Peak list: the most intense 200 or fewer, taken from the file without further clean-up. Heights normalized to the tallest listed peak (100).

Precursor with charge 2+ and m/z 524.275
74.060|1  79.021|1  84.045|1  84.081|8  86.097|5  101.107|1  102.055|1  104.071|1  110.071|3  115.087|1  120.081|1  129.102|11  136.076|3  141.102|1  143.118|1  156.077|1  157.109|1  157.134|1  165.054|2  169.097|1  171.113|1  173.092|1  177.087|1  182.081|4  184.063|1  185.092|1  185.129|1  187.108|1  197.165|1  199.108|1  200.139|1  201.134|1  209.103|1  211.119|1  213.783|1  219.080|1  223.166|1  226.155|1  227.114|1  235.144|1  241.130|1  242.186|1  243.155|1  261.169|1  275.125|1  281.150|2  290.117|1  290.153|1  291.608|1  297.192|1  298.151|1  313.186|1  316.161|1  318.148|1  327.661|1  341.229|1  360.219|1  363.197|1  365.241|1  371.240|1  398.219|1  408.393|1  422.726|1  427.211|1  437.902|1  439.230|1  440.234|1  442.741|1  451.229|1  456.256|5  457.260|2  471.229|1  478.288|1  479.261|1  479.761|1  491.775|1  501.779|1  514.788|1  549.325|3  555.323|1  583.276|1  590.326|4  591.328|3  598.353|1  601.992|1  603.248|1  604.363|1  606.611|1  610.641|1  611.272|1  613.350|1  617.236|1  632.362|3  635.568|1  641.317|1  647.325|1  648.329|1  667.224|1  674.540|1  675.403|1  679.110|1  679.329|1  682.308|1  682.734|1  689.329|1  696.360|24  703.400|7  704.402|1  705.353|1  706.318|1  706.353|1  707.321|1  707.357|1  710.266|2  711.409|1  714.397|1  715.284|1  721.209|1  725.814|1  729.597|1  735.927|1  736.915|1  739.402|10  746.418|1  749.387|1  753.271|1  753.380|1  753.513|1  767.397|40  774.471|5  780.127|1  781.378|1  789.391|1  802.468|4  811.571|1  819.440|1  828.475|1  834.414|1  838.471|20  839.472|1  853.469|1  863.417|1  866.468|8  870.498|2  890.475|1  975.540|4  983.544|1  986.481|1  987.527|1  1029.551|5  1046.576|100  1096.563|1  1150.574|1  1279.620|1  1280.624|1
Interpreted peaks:
| m/z | ion |
|---|---|
| 767.397 | b7 |
| 696.360 | b6 |
| 838.471 | a8 |
| 739.402 | a7 |
| 866.468 | b8 |
| 703.400 | b7-CH4SO |
| 86.097 | imm L/I |
| 182.081 | y1 |
| 802.468 | b8-CH4SO |
| 549.325 | b5 |
| 110.071 | imm H |
| 136.076 | imm Y |
| 632.362 | b6-CH4SO |
| 281.150 | y2 |
| 341.229 | b3 |
| 478.288 | b4 |
| 749.387 | b7-H2O |
| 157.134 | a2 |
| 318.148 | int. M[Oxidation]AV |
| 290.117 | int. AM[Oxidation]A |
| 185.129 | b2 |
| 863.417 | y7 |
| 679.329 | b6-NH3 |
| 704.402 | b7-CH4SO+i |
| 839.472 | a8+i |
Match: LARHAM[Oxidation]AVY
Estimated confidence: 99%
Mods: oxidation on M6 | Explained intensity: 41% | Bond coverage: 7 of 8 | From protein: Pre-mRNA-splicing factor SYF1 (XAB2, Q9HCS7) | Residues: 608-616 | Protein's organism: Homo sapiens | Precursor neutral mass: 1046.535 Da | Order not fixed by the main ion series: L1-A2

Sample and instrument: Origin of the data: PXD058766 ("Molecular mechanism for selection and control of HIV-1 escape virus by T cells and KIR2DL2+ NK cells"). The study covers Homo sapiens and Human immunodeficiency virus 1. Experimental condition: strain: CD4.221-C*12:02; material: B lymphoblastoid cells; treatment: HIV-1 NL4-3 PolV472A infection; genotype: virus Pol V472A mutant; time: 3 days post infection; extract: HLA class I peptides (W6/32 immunoprecipitation); fraction: odd fraction pool. The peptides were not produced by a protease digestion step. The mass spectrometer used for acquisition was Q Exactive HF.